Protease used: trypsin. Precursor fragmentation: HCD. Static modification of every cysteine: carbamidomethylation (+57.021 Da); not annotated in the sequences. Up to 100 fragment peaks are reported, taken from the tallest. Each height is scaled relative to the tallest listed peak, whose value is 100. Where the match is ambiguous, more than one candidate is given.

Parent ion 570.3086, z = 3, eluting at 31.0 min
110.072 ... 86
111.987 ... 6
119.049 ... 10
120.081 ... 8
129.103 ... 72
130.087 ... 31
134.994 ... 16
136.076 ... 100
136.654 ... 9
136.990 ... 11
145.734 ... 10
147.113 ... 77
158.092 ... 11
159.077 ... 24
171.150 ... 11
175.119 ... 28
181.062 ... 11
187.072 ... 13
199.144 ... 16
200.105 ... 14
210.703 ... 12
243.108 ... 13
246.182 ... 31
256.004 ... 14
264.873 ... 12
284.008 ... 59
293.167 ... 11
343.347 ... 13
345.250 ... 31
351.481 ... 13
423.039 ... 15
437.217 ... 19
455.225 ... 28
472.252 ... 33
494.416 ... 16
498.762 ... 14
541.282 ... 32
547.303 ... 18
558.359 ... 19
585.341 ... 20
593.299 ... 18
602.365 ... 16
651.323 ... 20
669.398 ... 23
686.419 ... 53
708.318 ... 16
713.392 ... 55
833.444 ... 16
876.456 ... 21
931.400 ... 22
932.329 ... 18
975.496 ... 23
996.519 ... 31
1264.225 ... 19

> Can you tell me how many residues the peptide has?
Residues: 14.

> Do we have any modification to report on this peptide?
Yes. What should be reported: oxidation on M8.

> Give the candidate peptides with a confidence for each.
KTNQLQYM(ox)QNVVVK (0.99)

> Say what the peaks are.
136.08 is imm. Y | 147.11 is y(1) | 129.10 is y(1)-H2O | 713.39 is b(6) | 686.42 is y(6) | 472.25 is b(4) | 996.52 is y(8) | 130.09 is y(1)-NH3 | 246.18 is y(2) | 345.25 is y(3) | 455.23 is b(4)-NH3 | 669.40 is y(6)-NH3 | 876.46 is b(7) | 585.34 is b(5) | 558.36 is y(5) | 833.44 is y(7) | 199.14 is internal VV | 498.76 is y(8)²⁺ | 243.11 is internal NQ | 293.17 is b(5)²⁺ | 171.15 is internal VV-CO